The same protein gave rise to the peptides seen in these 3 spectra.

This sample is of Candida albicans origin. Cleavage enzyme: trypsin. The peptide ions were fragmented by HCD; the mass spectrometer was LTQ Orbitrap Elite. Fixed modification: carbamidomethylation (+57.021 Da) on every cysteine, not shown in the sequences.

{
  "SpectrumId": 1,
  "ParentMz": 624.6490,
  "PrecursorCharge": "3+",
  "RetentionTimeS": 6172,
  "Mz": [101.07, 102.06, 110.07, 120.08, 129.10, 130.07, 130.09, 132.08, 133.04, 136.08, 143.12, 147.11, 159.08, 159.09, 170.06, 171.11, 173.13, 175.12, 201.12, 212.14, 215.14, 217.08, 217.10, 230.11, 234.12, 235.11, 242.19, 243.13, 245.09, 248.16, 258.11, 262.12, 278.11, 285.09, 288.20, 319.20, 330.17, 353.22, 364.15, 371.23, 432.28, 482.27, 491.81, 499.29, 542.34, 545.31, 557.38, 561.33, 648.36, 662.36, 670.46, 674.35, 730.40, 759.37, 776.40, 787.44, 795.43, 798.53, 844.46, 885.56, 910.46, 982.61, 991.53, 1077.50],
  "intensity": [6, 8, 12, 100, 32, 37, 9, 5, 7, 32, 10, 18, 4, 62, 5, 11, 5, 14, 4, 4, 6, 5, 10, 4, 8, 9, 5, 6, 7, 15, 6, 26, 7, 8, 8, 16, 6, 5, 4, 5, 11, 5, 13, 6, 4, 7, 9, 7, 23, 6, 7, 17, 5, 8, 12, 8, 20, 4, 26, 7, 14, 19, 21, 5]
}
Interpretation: KLEQYNWDFSELATK, probability 99%
Marked peaks: {"immonium Q": 101.07, "immonium E": 102.06, "immonium F": 120.08, "y1-H2O": 129.10, "y1-NH3": 130.09, "immonium Y": 136.08, "y1": 147.11, "immonium W": 159.09, "internal-LE-CO": 215.14, "internal-SE": 217.08, "internal-FS-H2O": 217.10, "internal-EQ-CO": 230.11, "internal-FS": 235.11, "b2": 242.19, "internal-LE": 243.13, "y2": 248.16, "internal-EQ": 258.11, "internal-YN": 278.11, "y3": 319.20, "internal-SEL": 330.17, "b3-H2O": 353.22, "internal-FSE": 364.15, "b3": 371.23, "y4": 432.28, "b4-NH3": 482.27, "b4": 499.29, "y5": 561.33, "y6": 648.36, "b5": 662.36, "b6-NH3": 759.37, "b6": 776.40, "y7": 795.43, "y8": 910.46, "b8": 1077.50}

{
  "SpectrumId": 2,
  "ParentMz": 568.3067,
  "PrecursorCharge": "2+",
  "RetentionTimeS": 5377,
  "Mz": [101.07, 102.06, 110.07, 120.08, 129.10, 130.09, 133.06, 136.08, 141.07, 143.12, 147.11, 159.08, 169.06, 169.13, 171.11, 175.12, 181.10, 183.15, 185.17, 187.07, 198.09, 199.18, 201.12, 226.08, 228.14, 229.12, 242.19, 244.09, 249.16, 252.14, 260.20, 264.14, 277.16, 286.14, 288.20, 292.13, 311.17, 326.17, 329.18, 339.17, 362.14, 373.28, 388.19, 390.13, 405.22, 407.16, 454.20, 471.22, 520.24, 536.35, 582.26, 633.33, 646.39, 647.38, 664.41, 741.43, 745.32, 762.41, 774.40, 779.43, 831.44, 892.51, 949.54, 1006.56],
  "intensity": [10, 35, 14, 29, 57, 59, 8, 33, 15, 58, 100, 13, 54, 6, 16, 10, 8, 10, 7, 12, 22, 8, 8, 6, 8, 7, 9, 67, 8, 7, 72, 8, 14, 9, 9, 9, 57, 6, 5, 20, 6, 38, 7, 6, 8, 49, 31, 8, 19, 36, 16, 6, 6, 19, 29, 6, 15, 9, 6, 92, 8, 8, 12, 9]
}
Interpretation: EGGLDQYLLK, probability 99%
Marked peaks: {"immonium Q": 101.07, "a1": 102.06, "y1-H2O": 129.10, "y1-NH3": 130.09, "immonium Y": 136.08, "internal-GL-CO": 143.12, "y1": 147.11, "a2": 159.08, "b2-H2O": 169.06, "internal-GL": 171.11, "b2": 187.07, "internal-LD-CO": 201.12, "b3-H2O": 226.08, "internal-GGL": 228.14, "internal-LD": 229.12, "y2-H2O": 242.19, "b3": 244.09, "internal-YL-CO": 249.16, "y2": 260.20, "internal-QY-CO": 264.14, "internal-YL": 277.16, "internal-GLD": 286.14, "internal-QY": 292.13, "b4-H2O": 339.17, "y3": 373.28, "internal-QYL": 405.22, "internal-DQY": 407.16, "b5-H2O": 454.20, "internal-LDQY": 520.24, "y4": 536.35, "b6-H2O": 582.26, "y5-NH3": 647.38, "y5": 664.41, "b7-H2O": 745.32, "y6-NH3": 762.41, "y6": 779.43, "y7": 892.51, "y8": 949.54, "y9": 1006.56}

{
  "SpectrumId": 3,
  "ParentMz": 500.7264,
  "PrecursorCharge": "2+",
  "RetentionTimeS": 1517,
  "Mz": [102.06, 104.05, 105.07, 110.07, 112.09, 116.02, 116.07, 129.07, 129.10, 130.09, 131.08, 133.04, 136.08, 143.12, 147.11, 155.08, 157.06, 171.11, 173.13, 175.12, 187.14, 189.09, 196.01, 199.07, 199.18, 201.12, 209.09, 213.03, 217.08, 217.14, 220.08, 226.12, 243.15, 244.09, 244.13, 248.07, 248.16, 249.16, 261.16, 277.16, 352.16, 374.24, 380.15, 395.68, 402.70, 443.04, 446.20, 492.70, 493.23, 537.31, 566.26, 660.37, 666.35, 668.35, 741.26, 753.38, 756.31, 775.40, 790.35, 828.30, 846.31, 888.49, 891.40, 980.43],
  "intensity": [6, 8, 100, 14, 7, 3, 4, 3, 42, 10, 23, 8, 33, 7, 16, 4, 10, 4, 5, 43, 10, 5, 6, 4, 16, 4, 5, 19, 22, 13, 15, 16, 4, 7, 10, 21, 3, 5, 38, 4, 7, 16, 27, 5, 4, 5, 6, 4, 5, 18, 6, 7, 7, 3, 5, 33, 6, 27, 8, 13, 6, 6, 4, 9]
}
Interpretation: SCSEYLNK, probability 99%
Marked peaks: {"immonium E": 102.06, "y1-H2O": 129.10, "y1-NH3": 130.09, "immonium C(cam)": 133.04, "immonium Y": 136.08, "y1": 147.11, "a2": 220.08, "y2-H2O": 243.15, "y2-NH3": 244.13, "b2": 248.07, "y2": 261.16, "y3": 374.24, "internal-SEY": 380.15, "y4": 537.31, "y5": 666.35, "y6": 753.38}

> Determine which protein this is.
Large ribosomal subunit protein bL28m (CAALFM_C203950WA, Q5AHG8).

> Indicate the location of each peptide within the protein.
SCSEYLNK (102-109), EGGLDQYLLK (147-156), KLEQYNWDFSELATK (251-265).

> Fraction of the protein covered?
33 of 265 residues; coverage 12%.